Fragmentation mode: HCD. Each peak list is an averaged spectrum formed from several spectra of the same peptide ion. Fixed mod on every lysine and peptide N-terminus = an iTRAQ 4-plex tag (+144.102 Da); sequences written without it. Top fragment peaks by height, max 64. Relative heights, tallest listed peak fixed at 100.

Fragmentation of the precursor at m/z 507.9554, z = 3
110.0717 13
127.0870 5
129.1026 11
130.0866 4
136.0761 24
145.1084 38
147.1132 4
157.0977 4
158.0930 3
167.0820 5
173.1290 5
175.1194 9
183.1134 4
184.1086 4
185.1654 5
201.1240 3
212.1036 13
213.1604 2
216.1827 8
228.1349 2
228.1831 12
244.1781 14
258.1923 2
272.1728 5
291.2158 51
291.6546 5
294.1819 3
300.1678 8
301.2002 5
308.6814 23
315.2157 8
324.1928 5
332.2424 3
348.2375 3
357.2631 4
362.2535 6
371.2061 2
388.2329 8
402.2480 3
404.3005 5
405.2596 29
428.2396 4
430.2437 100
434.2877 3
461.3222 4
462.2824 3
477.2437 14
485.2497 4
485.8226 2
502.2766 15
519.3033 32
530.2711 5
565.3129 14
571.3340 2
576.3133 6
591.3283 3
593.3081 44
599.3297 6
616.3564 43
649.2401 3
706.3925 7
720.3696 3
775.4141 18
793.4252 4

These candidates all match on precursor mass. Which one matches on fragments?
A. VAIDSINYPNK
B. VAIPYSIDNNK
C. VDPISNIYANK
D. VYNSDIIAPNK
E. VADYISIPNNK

Candidate E. For the b and y ions, the match counts are 4 for A, 5 for B, 4 for C, 3 for D and 11 for E.

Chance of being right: 99%
Ion assignments: 291.2158 y1 +K, 405.2596 y2 +N, 519.3033 y3 +N, 616.3564 y4 +P, 308.6814 y4^2+, 244.1781 b1 +V, 315.2157 b2 +A, 430.2437 b3 +D, 593.3081 b4 +Y, 706.3925 b5 +I, 793.4252 b6 +S, 388.2329 y2-NH3, 599.3297 y4-NH3, 300.1678 y4-NH3^2+, 775.4141 b6-H2O, 216.1827 a1, 402.2480 a3, 565.3129 a4, 502.2766 prec-NH3^3+, 173.1290 internal-IS-CO, 183.1134 internal-IS-H2O, 184.1086 internal-PN-CO, 201.1240 internal-IS, 212.1036 internal-PN, 136.0761 imm. Y, 145.1084 cleaved tag